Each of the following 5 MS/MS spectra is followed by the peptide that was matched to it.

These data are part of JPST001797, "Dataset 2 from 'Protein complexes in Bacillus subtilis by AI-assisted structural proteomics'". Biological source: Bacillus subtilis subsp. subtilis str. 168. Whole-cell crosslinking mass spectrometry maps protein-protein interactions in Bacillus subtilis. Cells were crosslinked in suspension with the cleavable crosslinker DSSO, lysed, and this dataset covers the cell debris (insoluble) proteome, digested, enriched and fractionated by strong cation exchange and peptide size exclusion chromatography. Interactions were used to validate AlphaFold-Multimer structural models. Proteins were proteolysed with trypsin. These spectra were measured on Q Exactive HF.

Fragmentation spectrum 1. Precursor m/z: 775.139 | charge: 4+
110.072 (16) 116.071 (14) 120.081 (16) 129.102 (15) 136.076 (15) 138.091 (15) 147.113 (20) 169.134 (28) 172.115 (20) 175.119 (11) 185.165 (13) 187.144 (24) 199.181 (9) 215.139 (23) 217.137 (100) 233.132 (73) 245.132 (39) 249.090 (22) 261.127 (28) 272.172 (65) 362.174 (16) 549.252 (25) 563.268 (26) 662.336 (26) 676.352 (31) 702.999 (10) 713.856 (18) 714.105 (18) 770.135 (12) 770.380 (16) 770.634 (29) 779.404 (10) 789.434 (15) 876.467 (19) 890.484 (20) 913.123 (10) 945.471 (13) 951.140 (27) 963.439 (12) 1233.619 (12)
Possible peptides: {"M[+15.9949]ITM[+15.9949]LENALTHPEHTIDELTLISDAEK": "90%"}
Elemental formula: C132H217N33O48S2
Source protein: Surfactin synthase subunit 1 (srfAA, P27206)
Annotation:
m/z 233.132: a2
m/z 770.634: p-H2O^4
m/z 261.127: b2
m/z 662.336: y6
m/z 549.252: y5
m/z 147.113: y1
m/z 876.467: y8
m/z 362.174: b3
m/z 110.072: imm H
m/z 129.102: y1-H2O
m/z 1233.619: y11

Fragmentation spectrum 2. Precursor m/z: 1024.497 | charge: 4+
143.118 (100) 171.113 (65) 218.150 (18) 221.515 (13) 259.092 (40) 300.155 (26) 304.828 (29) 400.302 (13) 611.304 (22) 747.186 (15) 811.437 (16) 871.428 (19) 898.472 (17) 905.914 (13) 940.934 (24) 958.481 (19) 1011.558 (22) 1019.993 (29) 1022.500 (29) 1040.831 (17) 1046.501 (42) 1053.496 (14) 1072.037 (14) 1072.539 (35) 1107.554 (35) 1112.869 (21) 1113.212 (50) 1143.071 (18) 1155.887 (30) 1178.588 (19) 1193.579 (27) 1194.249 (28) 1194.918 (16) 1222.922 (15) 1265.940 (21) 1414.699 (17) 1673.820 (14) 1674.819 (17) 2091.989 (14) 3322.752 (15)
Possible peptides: {"GLEESIESINQHTDGQAAAVEQISATM[+15.9949]QEISGSAQHLAK": "90%"}
Elemental formula: C169H276N50O66S
Source protein: Putative sensory transducer protein YfmS (yfmS, O06477)
Annotation:
m/z 143.118: a2
m/z 171.113: b2
m/z 1113.212: y32^3
m/z 1046.501: y30^3
m/z 259.092: int EE
m/z 1072.539: y20^2
m/z 1019.993: p-H2O^4
m/z 300.155: b3
m/z 940.934: b18^2
m/z 1011.558: y10
m/z 611.304: b6-H2O
m/z 1265.940: y36^3
m/z 958.481: b9
m/z 218.150: y2
m/z 1674.819: y16
m/z 898.472: y9
m/z 811.437: y8
m/z 1222.922: y35^3

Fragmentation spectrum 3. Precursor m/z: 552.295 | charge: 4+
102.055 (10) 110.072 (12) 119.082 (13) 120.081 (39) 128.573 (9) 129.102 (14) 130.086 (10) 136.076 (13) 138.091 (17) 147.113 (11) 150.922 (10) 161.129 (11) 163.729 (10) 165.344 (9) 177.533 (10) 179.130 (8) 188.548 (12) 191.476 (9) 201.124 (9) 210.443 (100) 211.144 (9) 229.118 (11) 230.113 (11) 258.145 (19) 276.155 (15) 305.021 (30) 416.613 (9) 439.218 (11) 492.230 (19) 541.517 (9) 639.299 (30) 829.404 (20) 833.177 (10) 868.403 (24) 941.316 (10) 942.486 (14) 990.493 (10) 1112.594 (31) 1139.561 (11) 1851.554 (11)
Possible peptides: {"IDTLRDDIIGLITQFTDEK": "99%"}
Elemental formula: C97H160N24O34
Source protein: AB hydrolase superfamily protein YfhM (yfhM, O31581)
Annotation:
m/z 120.081: imm F
m/z 1112.594: b10
m/z 639.299: y5
m/z 868.403: y7
m/z 829.404: b7
m/z 492.230: y4
m/z 258.145: y2-H2O
m/z 276.155: y2
m/z 129.102: y1-H2O
m/z 942.486: b8
m/z 147.113: y1
m/z 229.118: b2
m/z 130.086: y1-NH3
m/z 102.055: imm E
m/z 201.124: a2

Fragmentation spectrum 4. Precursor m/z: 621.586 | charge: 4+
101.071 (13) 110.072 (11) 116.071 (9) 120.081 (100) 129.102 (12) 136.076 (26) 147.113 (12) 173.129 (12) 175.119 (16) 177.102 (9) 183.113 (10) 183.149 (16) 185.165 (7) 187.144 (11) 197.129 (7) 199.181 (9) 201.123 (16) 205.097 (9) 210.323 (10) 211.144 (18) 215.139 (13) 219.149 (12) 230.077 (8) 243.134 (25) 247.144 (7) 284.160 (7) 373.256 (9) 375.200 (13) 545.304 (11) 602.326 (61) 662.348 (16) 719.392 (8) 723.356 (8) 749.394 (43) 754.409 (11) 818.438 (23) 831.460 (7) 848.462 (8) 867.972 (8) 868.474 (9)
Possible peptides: {"IPIFGVC[+71.0371]LGHQSIAQVFGGDVVR": "90%"}
Source protein: Aminodeoxychorismate/anthranilate synthase component 2 (pabA, P28819)
Annotation:
m/z 120.081: imm F
m/z 602.326: y6
m/z 749.394: y7
m/z 818.438: b15^2
m/z 211.144: b2
m/z 201.123: int SI
m/z 662.348: b12^2
m/z 175.119: y1
m/z 183.149: a2
m/z 375.200: y7^2
m/z 101.071: imm Q
m/z 173.129: int SI-CO
m/z 219.149: int VF-CO
m/z 754.409: b14^2
m/z 110.072: imm H
m/z 545.304: y5
m/z 183.113: int SI-H2O
m/z 177.102: int FG-CO
m/z 373.256: y3
m/z 205.097: int FG
m/z 868.474: b16^2 iso1
m/z 230.077: int GGD
m/z 848.462: y8
m/z 867.972: b16^2
m/z 247.144: int VF

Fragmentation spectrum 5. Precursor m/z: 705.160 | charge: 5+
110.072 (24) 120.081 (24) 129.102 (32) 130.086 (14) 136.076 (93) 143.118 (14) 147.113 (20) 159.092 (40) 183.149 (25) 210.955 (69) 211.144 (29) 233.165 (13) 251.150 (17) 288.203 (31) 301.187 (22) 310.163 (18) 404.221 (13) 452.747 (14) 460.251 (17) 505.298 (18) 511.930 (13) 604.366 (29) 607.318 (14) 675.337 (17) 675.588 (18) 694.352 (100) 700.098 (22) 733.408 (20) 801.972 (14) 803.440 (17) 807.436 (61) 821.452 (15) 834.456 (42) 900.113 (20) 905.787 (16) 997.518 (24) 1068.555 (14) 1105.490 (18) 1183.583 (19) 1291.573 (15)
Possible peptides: {"HLADISGLPLVGADHLVDATQNTDAYTEVSASLK": "90%"}
Elemental formula: C153H245N41O54
Source protein: Aspartate ammonia-lyase (ansB, P26899)
Annotation:
m/z 694.352: b7
m/z 136.076: imm Y
m/z 807.436: b8
m/z 834.456: y8
m/z 129.102: y1-H2O
m/z 604.366: y6
m/z 211.144: int LP
m/z 183.149: int LP-CO
m/z 110.072: imm H
m/z 997.518: y9
m/z 733.408: y7
m/z 147.113: y1
m/z 1183.583: y11
m/z 310.163: b6-H2O^2
m/z 505.298: y5
m/z 251.150: b2
m/z 905.787: y26^3
m/z 452.747: b9^2
m/z 130.086: y1-NH3
m/z 1068.555: y10
m/z 404.221: b8^2